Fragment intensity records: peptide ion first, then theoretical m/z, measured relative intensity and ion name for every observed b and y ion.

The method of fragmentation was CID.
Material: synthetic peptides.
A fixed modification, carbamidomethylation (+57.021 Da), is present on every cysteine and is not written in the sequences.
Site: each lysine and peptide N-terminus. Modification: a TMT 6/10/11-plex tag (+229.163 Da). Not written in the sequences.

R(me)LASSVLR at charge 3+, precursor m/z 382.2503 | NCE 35
175.119 42 y1
200.647 9 b1^2
237.655 1 y4^2
288.203 13 y2
292.708 4 b3^2
336.224 8 b4^2
373.232 8 y7^2
387.271 8 y3
400.287 3 b1
429.274 100 b6^2
474.303 17 y4
485.816 63 b7^2
561.336 20 y5
584.408 1 b3
632.373 8 y6
671.440 1 b4
745.457 3 y7
758.472 6 b5
857.541 17 b6

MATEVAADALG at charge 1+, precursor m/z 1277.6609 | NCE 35
432.248 4 b2
533.295 6 b3
662.338 29 b4
761.406 35 b5
832.444 38 b6
903.481 29 b7
1018.508 100 b8
1089.545 91 b9
1202.629 77 b10

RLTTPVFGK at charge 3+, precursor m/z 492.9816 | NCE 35
193.639 3 b1^2
290.686 8 y3^2
300.705 2 b3^2
351.229 12 b4^2
376.276 12 y1
386.271 3 b1
388.747 8 y5^2
399.755 11 b5^2
433.297 72 y2
449.290 69 b6^2
522.824 33 b7^2
551.335 6 b8^2
580.366 100 y3
600.403 2 b3
679.434 11 y4
701.451 6 b4
776.487 17 y5
897.572 11 b6